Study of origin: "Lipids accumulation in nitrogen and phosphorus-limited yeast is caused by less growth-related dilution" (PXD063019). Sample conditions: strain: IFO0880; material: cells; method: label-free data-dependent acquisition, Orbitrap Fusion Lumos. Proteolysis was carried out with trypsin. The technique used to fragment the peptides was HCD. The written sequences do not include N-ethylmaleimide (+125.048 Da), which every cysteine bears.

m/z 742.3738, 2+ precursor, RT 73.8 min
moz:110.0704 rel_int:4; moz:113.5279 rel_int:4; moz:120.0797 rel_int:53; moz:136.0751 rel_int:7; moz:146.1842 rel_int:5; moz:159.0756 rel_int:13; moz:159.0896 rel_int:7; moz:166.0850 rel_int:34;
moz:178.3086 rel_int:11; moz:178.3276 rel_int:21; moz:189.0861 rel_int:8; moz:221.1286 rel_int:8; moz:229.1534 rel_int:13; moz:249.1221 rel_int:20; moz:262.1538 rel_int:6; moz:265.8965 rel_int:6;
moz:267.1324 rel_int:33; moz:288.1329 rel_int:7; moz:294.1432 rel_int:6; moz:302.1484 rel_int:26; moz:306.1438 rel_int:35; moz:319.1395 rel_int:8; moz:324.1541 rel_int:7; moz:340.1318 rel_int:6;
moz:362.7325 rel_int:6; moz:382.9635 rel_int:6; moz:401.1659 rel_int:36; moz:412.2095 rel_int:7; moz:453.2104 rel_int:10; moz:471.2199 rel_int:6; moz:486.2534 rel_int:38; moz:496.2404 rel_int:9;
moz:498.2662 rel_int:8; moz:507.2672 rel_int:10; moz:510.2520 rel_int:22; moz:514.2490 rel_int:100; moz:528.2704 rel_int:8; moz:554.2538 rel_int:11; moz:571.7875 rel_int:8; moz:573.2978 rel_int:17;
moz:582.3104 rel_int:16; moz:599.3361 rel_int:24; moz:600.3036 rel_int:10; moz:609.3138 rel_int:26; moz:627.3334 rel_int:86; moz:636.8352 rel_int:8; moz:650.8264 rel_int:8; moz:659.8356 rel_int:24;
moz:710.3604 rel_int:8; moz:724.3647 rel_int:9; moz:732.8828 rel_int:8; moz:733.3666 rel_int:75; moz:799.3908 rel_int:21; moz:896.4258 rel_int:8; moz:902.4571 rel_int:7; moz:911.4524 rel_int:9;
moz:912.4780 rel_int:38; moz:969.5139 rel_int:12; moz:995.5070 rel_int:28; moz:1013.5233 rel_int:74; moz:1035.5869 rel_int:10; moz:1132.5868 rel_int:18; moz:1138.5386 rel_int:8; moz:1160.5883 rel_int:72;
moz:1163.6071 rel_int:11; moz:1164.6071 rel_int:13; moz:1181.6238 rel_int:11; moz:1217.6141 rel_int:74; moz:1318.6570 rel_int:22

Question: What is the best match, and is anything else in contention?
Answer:
1. TSEVRPELTFGTF [99%]

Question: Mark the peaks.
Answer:
120.0797  immonium F
159.0756  internal GT
166.0850  y1
189.0861  b2
249.1221  y2-H2O
267.1324  y2
306.1438  y3-H2O
324.1541  y3
453.2104  y4-H2O
471.2199  y4
498.2662  b9-H2O 2+
507.2672  b9 2+
554.2538  y5-H2O
571.7875  b10-H2O 2+
573.2978  b5
600.3036  b11-H2O 2+
609.3138  b11 2+
650.8264  b12-H2O 2+
659.8356  b12 2+
733.3666  p-H2O 2+
799.3908  b7
911.4524  y8
912.4780  b8
995.5070  b9-H2O
1013.5233  b9
1160.5883  b10
1217.6141  b11
1318.6570  b12

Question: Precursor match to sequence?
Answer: m/z (calc) = 742.3750; error = -1.6 ppm.